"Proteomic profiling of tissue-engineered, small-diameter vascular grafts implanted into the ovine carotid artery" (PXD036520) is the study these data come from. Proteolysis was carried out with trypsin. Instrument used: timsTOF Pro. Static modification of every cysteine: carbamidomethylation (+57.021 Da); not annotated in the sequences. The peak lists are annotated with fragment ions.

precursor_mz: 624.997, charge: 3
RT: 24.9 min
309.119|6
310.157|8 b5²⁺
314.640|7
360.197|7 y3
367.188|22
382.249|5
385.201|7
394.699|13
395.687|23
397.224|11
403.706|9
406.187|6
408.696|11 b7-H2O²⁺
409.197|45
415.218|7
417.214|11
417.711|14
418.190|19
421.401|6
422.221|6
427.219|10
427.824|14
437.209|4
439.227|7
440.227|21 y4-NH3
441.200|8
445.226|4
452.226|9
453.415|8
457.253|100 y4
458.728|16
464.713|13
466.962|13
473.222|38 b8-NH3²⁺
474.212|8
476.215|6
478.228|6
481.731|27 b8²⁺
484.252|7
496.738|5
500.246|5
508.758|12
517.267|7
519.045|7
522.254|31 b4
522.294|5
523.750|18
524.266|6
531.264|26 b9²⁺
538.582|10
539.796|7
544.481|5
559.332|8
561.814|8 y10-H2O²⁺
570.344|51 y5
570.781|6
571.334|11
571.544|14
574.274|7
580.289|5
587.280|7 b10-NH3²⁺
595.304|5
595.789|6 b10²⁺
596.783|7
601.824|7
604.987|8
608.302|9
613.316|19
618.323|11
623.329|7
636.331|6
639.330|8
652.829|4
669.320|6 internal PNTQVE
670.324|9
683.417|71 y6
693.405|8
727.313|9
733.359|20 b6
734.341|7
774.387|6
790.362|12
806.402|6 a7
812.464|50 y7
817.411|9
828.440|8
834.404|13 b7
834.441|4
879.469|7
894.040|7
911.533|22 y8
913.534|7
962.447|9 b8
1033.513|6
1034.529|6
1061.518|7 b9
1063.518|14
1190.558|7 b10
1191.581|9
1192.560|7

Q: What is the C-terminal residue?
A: R = arginine.

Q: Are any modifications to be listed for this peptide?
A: No, none.

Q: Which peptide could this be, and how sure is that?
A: MRYAPNTQVEILPQGR
P(correct): 99%

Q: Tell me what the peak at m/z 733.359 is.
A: m/z 733.359 corresponds to b6, i.e. the first 6 residues (MRYAPN), charge 1+.

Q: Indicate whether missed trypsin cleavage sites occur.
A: 1 skipped, after R2.

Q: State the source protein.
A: Capping actin protein, gelsolin like (CAPG, A0AC11ECV7), residues 366 to 381; number of other genes with the same peptide: 1.